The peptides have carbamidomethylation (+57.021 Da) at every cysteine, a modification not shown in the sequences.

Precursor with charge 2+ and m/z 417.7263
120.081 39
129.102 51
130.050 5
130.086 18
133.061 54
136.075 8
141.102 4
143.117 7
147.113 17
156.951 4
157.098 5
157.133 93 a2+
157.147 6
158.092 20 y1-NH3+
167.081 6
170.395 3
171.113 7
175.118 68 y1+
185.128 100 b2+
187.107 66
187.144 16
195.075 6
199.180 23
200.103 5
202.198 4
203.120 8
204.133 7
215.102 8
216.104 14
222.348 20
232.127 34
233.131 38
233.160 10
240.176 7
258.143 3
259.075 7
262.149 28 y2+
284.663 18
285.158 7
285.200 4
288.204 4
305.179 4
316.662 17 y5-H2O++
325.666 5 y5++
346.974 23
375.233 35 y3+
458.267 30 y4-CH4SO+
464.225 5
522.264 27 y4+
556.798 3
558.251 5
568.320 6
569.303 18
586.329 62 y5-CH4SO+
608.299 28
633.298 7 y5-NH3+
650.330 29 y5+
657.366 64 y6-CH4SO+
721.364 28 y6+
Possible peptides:
1) LAQM[Oxidation]LSR (0.99)
Calculated monoisotopic mass: 833.4429 Da
Bond coverage: 6 of 6
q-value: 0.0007
From protein: Meiotic recombination protein DMC1/LIM15 homolog (Dmc1, Q61880)
Precursor neutral mass: 833.438 Da
Order taken from the database: none

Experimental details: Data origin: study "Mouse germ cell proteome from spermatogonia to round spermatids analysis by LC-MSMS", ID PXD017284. Organism: Mus musculus. The sample: material: male germ cells; fraction: fraction 5. Protein digestion was performed with trypsin. The peptide ions were fragmented by HCD; the mass spectrometer was Q Exactive HF.